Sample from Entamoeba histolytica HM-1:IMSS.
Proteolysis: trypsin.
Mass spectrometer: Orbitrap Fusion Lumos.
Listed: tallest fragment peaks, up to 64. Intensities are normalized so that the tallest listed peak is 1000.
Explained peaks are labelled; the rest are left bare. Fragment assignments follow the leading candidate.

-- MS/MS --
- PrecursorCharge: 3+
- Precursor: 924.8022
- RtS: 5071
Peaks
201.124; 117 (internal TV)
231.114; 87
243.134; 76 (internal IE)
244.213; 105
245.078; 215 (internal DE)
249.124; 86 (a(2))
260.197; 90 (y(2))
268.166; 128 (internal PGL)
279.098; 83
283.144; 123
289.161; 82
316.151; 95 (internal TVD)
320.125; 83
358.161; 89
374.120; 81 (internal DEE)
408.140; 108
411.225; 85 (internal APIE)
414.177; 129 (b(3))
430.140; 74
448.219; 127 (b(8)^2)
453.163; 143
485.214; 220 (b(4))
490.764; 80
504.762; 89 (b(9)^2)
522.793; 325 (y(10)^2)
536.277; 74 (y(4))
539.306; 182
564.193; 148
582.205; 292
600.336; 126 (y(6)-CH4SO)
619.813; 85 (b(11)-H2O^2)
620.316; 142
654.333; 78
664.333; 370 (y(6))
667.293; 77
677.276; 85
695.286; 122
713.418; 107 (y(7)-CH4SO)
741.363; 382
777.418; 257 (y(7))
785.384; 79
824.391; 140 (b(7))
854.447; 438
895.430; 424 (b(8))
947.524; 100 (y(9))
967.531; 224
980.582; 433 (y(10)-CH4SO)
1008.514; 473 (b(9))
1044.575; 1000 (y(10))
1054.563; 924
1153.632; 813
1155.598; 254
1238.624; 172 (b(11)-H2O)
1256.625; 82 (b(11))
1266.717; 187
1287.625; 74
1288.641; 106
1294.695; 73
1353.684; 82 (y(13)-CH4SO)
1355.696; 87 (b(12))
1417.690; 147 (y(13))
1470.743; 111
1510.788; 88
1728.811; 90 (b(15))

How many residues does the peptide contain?
The peptide is 25 residues long.

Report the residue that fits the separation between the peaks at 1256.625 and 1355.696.
Delta = 99.071; match: valine (V) (residue mass 99.068).

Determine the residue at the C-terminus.
Lysine, written K.

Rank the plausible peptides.
FEHAPIEALFTVDEEPGLLGAM(ox)ELK [near certain]

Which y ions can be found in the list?
y2, y4, y6, y7, y9, y10 and y13.

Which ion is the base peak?
Assignment for m/z 1044.575: y(10), i.e. the last 10 residues (PGLLGAMELK), charge 1+.

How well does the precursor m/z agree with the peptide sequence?
The calculated m/z equals 924.7982; accordingly, the error equals +4.3 ppm.